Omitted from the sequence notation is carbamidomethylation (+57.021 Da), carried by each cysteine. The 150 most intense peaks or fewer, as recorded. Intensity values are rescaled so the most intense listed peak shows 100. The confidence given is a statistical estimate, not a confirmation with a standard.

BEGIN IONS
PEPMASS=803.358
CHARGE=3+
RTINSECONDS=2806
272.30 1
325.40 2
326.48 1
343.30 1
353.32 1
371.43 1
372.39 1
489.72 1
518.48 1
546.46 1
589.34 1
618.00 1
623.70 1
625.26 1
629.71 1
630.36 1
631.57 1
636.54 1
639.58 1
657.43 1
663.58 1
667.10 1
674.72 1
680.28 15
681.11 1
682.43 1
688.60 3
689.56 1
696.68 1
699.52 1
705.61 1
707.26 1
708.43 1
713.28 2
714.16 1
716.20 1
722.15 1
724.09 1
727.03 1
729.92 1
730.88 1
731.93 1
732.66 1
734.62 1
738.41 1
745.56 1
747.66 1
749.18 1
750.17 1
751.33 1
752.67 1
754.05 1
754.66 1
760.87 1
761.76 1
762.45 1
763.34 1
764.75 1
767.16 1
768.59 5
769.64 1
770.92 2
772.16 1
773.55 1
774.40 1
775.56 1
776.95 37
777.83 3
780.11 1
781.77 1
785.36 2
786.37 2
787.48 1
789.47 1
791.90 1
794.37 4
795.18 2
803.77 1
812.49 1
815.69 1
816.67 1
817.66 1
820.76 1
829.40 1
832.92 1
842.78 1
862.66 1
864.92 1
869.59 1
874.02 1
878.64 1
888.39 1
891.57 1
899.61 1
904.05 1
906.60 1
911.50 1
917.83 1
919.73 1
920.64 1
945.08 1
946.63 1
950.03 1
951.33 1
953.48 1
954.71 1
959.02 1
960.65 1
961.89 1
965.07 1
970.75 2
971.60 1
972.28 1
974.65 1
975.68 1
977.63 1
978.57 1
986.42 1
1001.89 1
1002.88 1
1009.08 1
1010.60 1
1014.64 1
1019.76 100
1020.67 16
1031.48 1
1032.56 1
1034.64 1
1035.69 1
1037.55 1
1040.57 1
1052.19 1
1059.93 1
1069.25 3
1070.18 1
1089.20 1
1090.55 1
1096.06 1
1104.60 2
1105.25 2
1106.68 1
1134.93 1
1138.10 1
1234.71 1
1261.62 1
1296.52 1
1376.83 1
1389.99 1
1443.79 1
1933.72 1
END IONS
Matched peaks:
776.95 → y14++
1019.76 → y18++
1069.25 → y19++ +V
688.60 → b13++
Peptide call: EAAVPEEEGGT(ph)PEKEISIEDAK (0.40) / EAAVPEEEGGTPEKEIS(ph)IEDAK (0.35)
Neutral mass: 2407.052 Da

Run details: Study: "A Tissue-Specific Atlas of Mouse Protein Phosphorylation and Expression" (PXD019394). Species: Mus musculus. Recorded for this sample: run type: fraction series; material: brain; extract: whole proteome, in-gel tryptic digest; fraction: 1. Enzyme: trypsin. Note that the data were acquired on LTQ Orbitrap with CID fragmentation. Fragment m/z values are accurate only to about 0.5.